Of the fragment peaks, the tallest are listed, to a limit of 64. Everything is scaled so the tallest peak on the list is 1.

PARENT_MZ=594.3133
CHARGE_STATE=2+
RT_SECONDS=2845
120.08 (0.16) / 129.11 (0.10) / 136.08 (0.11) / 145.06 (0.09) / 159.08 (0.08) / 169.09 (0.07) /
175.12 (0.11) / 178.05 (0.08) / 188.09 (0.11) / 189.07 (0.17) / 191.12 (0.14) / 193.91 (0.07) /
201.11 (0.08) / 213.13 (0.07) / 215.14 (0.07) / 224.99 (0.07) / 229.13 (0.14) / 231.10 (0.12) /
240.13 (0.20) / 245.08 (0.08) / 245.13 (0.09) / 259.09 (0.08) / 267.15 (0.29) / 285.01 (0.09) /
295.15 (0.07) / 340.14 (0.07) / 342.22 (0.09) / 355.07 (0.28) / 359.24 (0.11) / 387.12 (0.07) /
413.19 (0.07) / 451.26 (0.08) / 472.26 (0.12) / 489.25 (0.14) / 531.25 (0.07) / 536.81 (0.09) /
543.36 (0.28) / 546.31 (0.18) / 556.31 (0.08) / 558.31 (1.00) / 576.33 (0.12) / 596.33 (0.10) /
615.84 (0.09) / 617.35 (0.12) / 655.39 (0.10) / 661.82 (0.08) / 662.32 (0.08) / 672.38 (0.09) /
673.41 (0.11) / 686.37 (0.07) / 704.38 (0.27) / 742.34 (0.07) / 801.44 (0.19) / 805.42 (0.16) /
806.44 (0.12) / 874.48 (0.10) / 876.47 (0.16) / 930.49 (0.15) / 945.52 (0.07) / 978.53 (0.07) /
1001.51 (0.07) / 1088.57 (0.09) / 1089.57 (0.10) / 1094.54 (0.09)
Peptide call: VSAEEEAILAR [high]
Precursor mass error: -6.2 ppm; Explained intensity: 21%; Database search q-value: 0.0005; Source protein: Calponin-homology (CH) domain-containing protein (CHLRE_12g497250v5, A0A2K3D3H1); Protein positions: 960-970; Taxon: Chlamydomonas reinhardtii; Neutral mass: 1186.612 Da; Residues the ladder does not order: A7-I8, L9-A10
Ion assignments: 175.12 = y1, 359.24 = y3, 543.36 = y5, 801.44 = y7, 930.49 = y8, 1001.51 = y9, 1088.57 = y10, 229.13 = y2-NH3, 342.22 = y3-NH3, 655.39 = y6-NH3, 169.09 = b2-H2O, 240.13 = b3-H2O, 1089.57 = y10 isotope
Looks chimeric with: FFC[Carbamidomethyl]TESEATSAGWRK (3+), giving 546.31 = y4, 617.35 = y5, 704.38 = y6, 876.47 = y8

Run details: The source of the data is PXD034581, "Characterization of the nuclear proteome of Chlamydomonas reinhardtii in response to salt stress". Sample source (organism): Chlamydomonas reinhardtii. The sample: strain: CC-503 cw92 mt+; material: cells; extract: nuclear proteins; medium: TAP medium; time: 24 h. The enzyme used for digestion was trypsin. Acquired on maXis.